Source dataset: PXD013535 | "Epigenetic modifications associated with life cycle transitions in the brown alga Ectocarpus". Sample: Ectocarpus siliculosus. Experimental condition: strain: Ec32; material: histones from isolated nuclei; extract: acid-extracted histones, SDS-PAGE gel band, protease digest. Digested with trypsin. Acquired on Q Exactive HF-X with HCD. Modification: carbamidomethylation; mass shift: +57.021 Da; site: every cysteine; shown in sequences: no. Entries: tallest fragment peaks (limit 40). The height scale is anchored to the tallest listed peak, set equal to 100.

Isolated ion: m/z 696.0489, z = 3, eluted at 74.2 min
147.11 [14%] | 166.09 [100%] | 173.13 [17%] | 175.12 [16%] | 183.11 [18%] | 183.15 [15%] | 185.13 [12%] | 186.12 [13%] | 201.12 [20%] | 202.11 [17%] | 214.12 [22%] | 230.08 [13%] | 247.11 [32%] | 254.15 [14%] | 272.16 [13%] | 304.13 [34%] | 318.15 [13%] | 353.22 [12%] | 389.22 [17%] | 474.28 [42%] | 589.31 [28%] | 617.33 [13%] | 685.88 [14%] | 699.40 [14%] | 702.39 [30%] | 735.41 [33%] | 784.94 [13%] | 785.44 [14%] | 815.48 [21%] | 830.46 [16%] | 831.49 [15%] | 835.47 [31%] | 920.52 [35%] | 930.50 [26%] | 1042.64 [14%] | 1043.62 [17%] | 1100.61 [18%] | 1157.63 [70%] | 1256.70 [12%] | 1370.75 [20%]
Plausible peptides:
1. VM(+15.99)GLTVVNVGGLDIIDGNRK (confidence 99%)
Molecular formula: C89H156N26O29S | Calculated mass: 2085.1252 Da | Precursor error: -0.2 ppm | Share of listed intensity explained: 71% | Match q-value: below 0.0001 | From protein: Fimbrin (FIM1, D8LBI9) | Observed mass: 2085.125 Da
Peaks accounted for: 1157.63 [y11+], 474.28 [y4+], 920.52 [y18++], 304.13 [b3+], 735.41 [y14++], 247.11 [b2+], 835.47 [y16++], 702.39 [y6+], 589.31 [y5+], 930.50 [y8+], 214.12 [internal VN], 815.48 [y7+], 1370.75 [y13+], 201.12 [internal TV], 183.11 [b2-CH4SO+], 1100.61 [y10+], 173.13 [internal TV-CO], 785.44 [y15++ isotope], 685.88 [y13++], 147.11 [y1+], 254.15 [internal GLT-H2O], 186.12 [internal VN-CO], 784.94 [y15++], 318.15 [internal M(+15.99)GL], 272.16 [internal GLT], 617.33 [b6+], 353.22 [b4-CH4SO+], 1256.70 [y12+]